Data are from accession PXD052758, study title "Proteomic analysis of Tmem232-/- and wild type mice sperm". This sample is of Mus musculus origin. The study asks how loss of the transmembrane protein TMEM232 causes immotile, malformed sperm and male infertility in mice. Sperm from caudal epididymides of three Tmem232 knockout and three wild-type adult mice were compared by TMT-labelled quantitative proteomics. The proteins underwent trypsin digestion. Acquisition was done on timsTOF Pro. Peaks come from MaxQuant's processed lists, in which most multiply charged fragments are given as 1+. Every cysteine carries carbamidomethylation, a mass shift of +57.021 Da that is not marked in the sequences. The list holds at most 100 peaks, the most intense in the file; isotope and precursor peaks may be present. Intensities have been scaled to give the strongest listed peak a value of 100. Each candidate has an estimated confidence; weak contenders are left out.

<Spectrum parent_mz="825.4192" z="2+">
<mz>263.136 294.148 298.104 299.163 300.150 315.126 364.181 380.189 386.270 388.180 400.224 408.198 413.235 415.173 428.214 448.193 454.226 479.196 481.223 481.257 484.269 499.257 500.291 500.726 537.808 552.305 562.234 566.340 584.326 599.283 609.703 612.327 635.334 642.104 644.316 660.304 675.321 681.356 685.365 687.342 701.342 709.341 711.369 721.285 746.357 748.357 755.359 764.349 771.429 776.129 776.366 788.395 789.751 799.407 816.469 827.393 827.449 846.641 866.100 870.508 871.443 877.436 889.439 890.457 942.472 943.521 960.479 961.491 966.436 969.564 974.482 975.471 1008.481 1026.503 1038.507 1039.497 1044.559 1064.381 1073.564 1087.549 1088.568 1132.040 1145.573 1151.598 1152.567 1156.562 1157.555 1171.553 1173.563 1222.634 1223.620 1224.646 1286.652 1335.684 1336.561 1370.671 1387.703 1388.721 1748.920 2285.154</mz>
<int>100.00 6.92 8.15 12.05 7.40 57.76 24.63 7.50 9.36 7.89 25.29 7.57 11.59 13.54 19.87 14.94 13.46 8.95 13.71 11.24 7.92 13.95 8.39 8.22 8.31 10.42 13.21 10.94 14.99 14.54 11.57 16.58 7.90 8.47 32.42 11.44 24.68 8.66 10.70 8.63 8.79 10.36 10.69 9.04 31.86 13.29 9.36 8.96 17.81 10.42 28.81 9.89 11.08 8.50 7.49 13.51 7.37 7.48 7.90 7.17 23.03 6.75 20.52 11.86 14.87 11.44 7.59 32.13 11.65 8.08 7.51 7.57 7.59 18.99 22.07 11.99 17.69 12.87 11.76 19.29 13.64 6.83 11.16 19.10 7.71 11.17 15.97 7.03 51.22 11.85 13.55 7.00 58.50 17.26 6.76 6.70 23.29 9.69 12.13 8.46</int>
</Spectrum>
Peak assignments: y2 +PF = 263.136, y3 +T = 364.181, y8 = 1038.507, y9 +L = 1151.598, y10 +A = 1222.634, y11 +L = 1335.684, b3 +AQD = 315.126, b4 +L = 428.214, b5 +A = 499.257, b6 +L = 612.327, b8 +NY = 889.439, b9 +H = 1026.503, b10 +F = 1173.563, b11 +L = 1286.652, b12 +T = 1387.703, b3-17 = 298.104, b7-17 = 709.341, b8-18 = 871.443, b9-18 = 1008.481, b10-17 = 1156.562, b12-17 = 1370.671, a10 = 1145.573, int. NYH = 415.173, b10-17 iso1 = 1157.555
Suggested sequence: AQDLALNYHFLTPF, near certain
Mods: none
Precursor error: -0.7 ppm
Matched intensity: 39%
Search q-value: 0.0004
Taxon: Mus musculus
Peptide ends: one end was not made by the enzyme